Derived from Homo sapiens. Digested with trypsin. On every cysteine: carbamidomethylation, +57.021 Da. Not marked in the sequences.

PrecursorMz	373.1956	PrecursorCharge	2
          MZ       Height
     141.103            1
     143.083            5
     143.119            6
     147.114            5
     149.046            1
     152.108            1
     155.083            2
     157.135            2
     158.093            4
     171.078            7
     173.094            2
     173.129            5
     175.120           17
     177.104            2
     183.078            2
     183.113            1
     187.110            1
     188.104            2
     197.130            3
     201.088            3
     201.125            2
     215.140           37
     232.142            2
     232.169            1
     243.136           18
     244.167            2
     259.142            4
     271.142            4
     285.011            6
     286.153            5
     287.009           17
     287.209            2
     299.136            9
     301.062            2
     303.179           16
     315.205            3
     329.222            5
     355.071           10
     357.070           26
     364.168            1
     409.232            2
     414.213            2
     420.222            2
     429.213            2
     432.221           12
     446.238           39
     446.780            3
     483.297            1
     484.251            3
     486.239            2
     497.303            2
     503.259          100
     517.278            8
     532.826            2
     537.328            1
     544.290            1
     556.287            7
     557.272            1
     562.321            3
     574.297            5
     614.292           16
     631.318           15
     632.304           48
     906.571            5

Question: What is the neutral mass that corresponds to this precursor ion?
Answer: The calculation (m/z − 1.00728) × 2 returns 744.377 Da.

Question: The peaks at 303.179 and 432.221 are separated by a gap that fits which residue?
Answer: Peak-to-peak difference 129.042; matches glutamate (E), residue mass 129.043.

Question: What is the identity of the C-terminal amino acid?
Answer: R = arginine.

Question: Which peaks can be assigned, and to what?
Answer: {"503.26": "y5+", "632.30": "y6+", "215.14": "a2+", "243.14": "b2+", "175.12": "y1+", "303.18": "y3+", "614.29": "y6-H2O+", "432.22": "y4+", "286.15": "y3-NH3+", "158.09": "y1-NH3+", "201.09": "int EA", "414.21": "y4-H2O+", "173.09": "int EA-CO", "232.14": "y2+", "183.08": "int EA-H2O", "486.24": "y5-NH3+"}

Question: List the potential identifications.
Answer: {"LEAEAGR": 0.99}

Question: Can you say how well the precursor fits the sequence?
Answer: Using the theoretical m/z of 373.1956, one obtains an error of 0.0 ppm.